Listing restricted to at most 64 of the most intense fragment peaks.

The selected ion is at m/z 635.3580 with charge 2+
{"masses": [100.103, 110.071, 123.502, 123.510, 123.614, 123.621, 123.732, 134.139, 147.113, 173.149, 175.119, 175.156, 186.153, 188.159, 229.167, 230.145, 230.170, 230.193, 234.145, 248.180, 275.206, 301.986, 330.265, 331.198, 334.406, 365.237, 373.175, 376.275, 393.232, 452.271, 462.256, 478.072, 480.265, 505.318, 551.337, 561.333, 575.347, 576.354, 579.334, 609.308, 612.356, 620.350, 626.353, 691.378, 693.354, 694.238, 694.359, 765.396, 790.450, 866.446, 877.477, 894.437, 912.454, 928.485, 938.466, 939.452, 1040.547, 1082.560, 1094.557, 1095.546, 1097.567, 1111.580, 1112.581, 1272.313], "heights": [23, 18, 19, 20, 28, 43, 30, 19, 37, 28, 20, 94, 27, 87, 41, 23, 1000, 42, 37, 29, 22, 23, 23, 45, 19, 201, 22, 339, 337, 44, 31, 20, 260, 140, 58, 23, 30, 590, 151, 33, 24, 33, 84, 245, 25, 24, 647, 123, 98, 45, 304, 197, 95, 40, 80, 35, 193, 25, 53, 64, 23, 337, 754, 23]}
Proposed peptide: (+229.16)-YSVDAEK(+229.16) - 99%
Modified residues: a TMT 6/10/11-plex tag on the N-terminus and a TMT 6/10/11-plex tag on K7; Share of listed intensity explained: 64%; Cleavages seen: 6 of 6; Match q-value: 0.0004; Measured neutral mass: 1268.701 Da; Order not shown by the fragments: none
Peak assignments: cleaved tag 230.170; b(4) 694.359; y(3) 576.354; y(1) 376.275; b(1) 393.232; y(6) 877.477; b(2) 480.265; y(4) 691.378; a(1) 365.237; b(6) 894.437; b(3) 579.334; y(2) 505.318; b(5) 765.396; y(5) 790.450; precursor-H2O²⁺ 626.353; a(3) 551.337; a(6) 866.446; a(2) 452.271; b(2)-H2O 462.256

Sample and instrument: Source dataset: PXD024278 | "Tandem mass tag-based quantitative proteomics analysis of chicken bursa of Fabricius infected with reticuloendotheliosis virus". Sampled organism(s): Gallus gallus. The study examines how reticuloendotheliosis virus infection changes the proteome of the chicken bursa of Fabricius over time. Uninfected control chickens were compared with chickens 7, 14, 21 and 28 days after intraperitoneal infection, three chickens per group, using TMT labelling with all groups pooled in each multiplexed set. Conditions of this sample: strain: specific-pathogen-free chicken; material: bursa of Fabricius; fraction: 5. Enzymatic digestion was performed using trypsin. Spectra were acquired by HCD fragmentation; the instrument was Q Exactive Plus.